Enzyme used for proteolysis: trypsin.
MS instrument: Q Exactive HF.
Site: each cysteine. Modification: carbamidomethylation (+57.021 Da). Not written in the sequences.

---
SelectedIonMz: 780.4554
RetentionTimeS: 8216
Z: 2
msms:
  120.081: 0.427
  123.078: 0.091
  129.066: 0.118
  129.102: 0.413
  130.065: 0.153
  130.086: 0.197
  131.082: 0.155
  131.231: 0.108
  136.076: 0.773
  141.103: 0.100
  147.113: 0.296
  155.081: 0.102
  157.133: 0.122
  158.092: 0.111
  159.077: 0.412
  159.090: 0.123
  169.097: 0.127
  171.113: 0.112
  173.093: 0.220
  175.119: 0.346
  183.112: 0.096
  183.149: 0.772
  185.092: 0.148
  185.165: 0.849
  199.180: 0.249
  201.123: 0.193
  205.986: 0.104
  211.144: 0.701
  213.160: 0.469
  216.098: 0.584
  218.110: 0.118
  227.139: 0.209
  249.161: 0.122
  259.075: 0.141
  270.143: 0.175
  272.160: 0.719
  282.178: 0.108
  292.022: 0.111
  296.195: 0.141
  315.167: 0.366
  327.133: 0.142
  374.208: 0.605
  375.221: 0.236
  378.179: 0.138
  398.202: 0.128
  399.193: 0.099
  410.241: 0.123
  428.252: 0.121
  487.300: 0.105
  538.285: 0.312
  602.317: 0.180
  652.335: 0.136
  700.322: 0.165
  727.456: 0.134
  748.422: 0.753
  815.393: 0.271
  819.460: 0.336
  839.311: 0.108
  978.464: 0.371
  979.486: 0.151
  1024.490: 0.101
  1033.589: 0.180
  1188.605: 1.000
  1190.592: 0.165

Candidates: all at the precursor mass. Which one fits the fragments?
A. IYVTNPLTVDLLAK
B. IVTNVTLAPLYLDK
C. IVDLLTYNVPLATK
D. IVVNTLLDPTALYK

Result: B, IVTNVTLAPLYLDK.

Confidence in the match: 99%
Annotated peaks:
185.165 a2
136.076 Y immonium
748.422 y6
374.208 int(PLY)
213.160 b2
129.102 y1-H2O
315.167 int(VTN)
819.460 y7
538.285 y4
147.113 y1
375.221 y3
130.086 y1-NH3
602.317 int(PLYLD)
1033.589 y9
296.195 b3-H2O
428.252 b4
282.178 int(LAP)